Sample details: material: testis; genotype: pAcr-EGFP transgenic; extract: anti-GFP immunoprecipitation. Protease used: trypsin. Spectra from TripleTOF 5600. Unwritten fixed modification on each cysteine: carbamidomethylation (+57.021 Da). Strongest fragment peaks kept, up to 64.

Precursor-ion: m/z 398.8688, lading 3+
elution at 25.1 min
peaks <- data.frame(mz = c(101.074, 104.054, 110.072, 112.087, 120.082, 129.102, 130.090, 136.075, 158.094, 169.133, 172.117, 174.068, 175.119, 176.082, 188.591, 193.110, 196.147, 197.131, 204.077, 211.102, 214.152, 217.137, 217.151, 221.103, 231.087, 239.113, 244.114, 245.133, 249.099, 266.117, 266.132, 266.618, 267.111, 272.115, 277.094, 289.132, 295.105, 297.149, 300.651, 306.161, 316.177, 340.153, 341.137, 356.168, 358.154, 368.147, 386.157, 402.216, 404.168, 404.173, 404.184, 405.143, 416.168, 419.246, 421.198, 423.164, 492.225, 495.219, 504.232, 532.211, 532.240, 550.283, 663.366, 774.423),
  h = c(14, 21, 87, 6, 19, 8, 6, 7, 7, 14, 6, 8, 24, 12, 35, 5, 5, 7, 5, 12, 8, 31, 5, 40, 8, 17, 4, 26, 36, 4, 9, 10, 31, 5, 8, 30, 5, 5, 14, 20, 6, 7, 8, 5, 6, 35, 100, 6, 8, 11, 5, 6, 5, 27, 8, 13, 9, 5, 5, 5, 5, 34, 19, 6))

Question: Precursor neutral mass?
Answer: Applying (m/z − 1.00728) × 3 yields 1193.585 Da.

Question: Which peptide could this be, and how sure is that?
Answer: HEHQLMLMR (99%)

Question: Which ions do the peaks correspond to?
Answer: 386.157 = b3-H2O | 110.072 = imm(H) | 249.099 = b2-H2O | 550.283 = y4 | 217.137 = internal-LM-CO | 267.111 = b2 | 289.132 = y2-NH3 | 419.246 = y3 | 245.133 = internal-LM | 175.119 = y1 | 104.054 = imm(M) | 306.161 = y2 | 663.366 = y5 | 239.113 = a2 | 266.618 = b4(2+) | 404.168 = b3 | 158.094 = y1-NH3 | 112.087 = imm(R-NH3) | 402.216 = y3-NH3

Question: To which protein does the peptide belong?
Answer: Paraspeckle component 1 (Pspc1, Q8R326), residues 312 to 320.

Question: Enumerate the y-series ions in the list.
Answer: y1, y2, y3, y4 and y5.